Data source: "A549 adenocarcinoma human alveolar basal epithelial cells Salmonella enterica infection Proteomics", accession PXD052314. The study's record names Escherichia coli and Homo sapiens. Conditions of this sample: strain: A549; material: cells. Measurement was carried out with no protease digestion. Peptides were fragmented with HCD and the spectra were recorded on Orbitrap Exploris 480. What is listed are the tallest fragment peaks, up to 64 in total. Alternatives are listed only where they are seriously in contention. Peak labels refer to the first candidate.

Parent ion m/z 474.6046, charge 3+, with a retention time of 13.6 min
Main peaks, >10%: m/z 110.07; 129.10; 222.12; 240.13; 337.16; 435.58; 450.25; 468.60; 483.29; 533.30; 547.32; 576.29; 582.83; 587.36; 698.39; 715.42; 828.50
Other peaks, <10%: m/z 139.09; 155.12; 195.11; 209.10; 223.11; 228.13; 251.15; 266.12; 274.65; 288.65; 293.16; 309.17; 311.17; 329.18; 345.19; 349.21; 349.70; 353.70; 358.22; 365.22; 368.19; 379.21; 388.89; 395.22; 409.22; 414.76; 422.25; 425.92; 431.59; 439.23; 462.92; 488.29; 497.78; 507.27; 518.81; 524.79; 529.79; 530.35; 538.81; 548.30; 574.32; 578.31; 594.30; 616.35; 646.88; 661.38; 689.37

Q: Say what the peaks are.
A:
110.07	H immonium
209.10	internal AH
240.13	b2-H2O
251.15	internal HL
288.65	b6-H2O++
311.17	b3-H2O
329.18	b3
337.16	internal AGAH
345.19	b7-H2O++
349.70	y7-NH3++
358.22	y7++
368.19	b4-H2O
379.21	internal HLQ
388.89	y12+++
409.22	b8-H2O++
414.76	y8++
431.59	y13+++
439.23	b5-H2O
450.25	internal AHLQ
468.60	prec-H2O+++
483.29	y9++
518.81	y10++
530.35	y5
538.81	y11-NH3++
547.32	y11++
574.32	y12-NH3++
576.29	b6-H2O
582.83	y12++
587.36	y6
594.30	b6
646.88	y13++
689.37	b7-H2O
698.39	y7-NH3
715.42	y7
828.50	y8

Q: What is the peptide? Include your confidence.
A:
1) EKAGAHLQGGAKRV	99%